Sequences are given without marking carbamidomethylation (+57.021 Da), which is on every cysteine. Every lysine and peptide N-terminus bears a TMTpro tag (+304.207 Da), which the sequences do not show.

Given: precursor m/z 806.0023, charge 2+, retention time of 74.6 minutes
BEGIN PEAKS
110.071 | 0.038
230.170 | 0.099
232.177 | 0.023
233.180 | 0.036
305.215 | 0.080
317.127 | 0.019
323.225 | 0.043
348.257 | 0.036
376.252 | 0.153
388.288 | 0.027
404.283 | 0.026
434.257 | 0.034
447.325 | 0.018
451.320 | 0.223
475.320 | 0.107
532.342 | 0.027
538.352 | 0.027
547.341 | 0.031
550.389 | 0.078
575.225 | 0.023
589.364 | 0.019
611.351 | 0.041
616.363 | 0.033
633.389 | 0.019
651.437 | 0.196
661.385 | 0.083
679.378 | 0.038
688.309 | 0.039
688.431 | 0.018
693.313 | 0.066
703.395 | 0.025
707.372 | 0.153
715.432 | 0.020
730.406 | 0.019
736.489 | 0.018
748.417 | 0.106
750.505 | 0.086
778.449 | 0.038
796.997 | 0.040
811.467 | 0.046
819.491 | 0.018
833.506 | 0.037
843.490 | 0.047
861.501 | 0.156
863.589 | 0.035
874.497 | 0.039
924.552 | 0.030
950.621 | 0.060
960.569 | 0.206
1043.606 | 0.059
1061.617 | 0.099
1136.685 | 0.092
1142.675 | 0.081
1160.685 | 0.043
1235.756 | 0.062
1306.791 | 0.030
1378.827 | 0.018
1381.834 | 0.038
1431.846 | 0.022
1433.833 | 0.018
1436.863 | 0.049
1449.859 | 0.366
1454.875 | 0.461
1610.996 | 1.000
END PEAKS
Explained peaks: 451.320 (y1+) | 550.389 (y2+) | 651.437 (y3+) | 750.505 (y4+) | 863.589 (y5+) | 950.621 (y6+) | 1136.685 (y8+) | 1235.756 (y9+) | 376.252 (b1+) | 475.320 (b2+) | 532.342 (b3+) | 661.385 (b4+) | 748.417 (b5+) | 861.501 (b6+) | 960.569 (b7+) | 1061.617 (b8+) | 1160.685 (b9+) | 730.406 (b5-H2O+) | 843.490 (b6-H2O+) | 1043.606 (b8-H2O+) | 1142.675 (b9-H2O+) | 348.257 (a1+) | 447.325 (a2+) | 633.389 (a4+) | 833.506 (a6+) | 796.997 (p-H2O++) | 1610.996 (p+) | 305.215 (tag ion)
Possible identities:
1. AVGESLVTVK | 99%
Modified residues: only the fixed ones; Molecular formula: C60[13C]14H129N13[15N]4O21; Calculated monoisotopic mass: 1609.9900 Da; Share of listed intensity explained: 61%; Taxon: Rattus norvegicus; Observed mass: 1609.990 Da

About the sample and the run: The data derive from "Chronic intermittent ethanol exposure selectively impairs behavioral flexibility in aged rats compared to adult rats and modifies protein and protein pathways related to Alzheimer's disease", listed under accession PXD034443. Origin (species): Rattus norvegicus. The sample: material: hippocampus; time: young adult (8 weeks old at start); tmt mix: ethanol gavage and water gavage rats; fraction: 7. The digesting enzyme was trypsin. Recorded on Q Exactive HF.